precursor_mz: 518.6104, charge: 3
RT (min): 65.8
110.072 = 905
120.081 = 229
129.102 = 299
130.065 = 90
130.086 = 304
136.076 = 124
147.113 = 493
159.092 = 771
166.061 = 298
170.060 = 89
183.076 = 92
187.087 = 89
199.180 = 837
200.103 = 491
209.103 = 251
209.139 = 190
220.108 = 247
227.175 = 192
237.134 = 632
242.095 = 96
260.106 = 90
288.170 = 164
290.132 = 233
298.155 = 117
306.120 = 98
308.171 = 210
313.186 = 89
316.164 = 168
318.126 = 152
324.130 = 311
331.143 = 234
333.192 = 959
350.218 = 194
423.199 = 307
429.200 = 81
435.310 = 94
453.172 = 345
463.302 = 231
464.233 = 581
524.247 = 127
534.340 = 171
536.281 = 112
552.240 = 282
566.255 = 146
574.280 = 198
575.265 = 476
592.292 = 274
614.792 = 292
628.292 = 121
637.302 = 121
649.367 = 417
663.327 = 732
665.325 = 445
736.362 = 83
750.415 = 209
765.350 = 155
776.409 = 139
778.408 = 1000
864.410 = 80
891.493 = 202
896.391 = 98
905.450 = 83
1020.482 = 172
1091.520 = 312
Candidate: LIVHADELAQMWK (secure)
Modified residues: none | Elemental formula: C71H112N18O19S | Monoisotopic mass: 1552.8072 Da | Precursor mass error: +1.4 ppm | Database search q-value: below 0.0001 | From protein: Coiled-coil domain-containing protein 14 (JEQ12_001430, A0A836D8K0) | Position in protein: 83-95 | Precursor neutral mass: 1552.809 Da | Residues whose order the peaks leave open: none
Assigned peaks: 778.408 -> b7, 333.192 -> y2, 110.072 -> H immonium, 199.180 -> a2, 159.092 -> W immonium, 663.327 -> y5, 237.134 -> internal VH, 464.233 -> y3, 147.113 -> y1, 200.103 -> internal AQ, 575.265 -> y4-NH3, 649.367 -> b6, 453.172 -> internal HADE, 1091.520 -> y9, 324.130 -> internal HAD, 423.199 -> internal VHAD, 130.086 -> y1-NH3, 129.102 -> y1-H2O, 614.792 -> y10++, 592.292 -> y4, 209.103 -> internal HA, 331.143 -> internal AQM, 290.132 -> internal MW-CO, 463.302 -> b4, 308.171 -> internal VHA, 750.415 -> a7, 891.493 -> b8, 574.280 -> y4-H2O, 350.218 -> internal IVH, 227.175 -> b2, 209.139 -> internal VH-CO, 1020.482 -> y8, 534.340 -> b5, 316.164 -> y2-NH3, 318.126 -> internal MW, 776.409 -> y6, 435.310 -> a4, 260.106 -> internal QM, 313.186 -> internal LAQ, 905.450 -> y7, 429.200 -> internal ADEL

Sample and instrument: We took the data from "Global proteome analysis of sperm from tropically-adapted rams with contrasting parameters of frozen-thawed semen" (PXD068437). Sample source (organism): Ovis aries. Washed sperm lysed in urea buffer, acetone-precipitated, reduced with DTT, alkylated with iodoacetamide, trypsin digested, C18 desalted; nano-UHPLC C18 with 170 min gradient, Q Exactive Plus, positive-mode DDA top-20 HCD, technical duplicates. Conditions of this sample: strain: hair sheep. Enzymatic digestion was performed using trypsin. The instrument in this experiment was Q Exactive Plus.